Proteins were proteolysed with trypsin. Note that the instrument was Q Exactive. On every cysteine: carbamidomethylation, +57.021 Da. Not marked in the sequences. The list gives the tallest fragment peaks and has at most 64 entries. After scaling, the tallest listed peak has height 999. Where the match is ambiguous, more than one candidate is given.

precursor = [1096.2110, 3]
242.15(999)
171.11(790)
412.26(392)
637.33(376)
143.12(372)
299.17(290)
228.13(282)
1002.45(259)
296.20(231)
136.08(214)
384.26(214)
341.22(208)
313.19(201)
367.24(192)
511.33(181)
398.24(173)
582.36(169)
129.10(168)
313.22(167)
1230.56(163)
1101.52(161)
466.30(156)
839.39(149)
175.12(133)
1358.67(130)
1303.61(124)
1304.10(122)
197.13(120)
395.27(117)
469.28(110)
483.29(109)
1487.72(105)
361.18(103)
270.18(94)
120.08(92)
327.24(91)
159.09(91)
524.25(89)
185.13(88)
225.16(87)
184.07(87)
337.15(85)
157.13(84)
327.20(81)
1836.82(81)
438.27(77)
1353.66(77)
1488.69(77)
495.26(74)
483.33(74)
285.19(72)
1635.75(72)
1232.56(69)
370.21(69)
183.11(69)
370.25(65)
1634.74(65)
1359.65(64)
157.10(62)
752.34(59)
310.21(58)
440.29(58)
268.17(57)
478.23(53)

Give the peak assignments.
{"y1+ +R": 175.12, "y3+ +GE": 361.18, "y4+ +Y": 524.25, "y5+ +L": 637.33, "y7+ +SD": 839.39, "y8+ +Y": 1002.45, "y9+ +V": 1101.52, "y10+ +E": 1230.56, "y11+ +K": 1358.67, "y12+ +E": 1487.72, "y13+ +F": 1634.74, "y22++": 1303.61, "b2+ +AV": 171.11, "b3+ +A": 242.15, "b5+ +LG": 412.26, "b6+ +V": 511.33, "b7+ +A": 582.36, "a2+": 143.12, "a5+": 384.26, "int GV-CO": 129.10, "int GV": 157.10, "int AL-CO": 157.13, "int AL": 185.13, "int GVA": 228.13, "int LGV": 270.18, "int GVAV": 327.20, "int VALG": 341.22, "immonium F": 120.08, "immonium Y": 136.08, "y13+ iso1": 1635.75}

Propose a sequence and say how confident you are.
AVALGVAVGSGYLYETTFEKEVYSDLYGER - 98%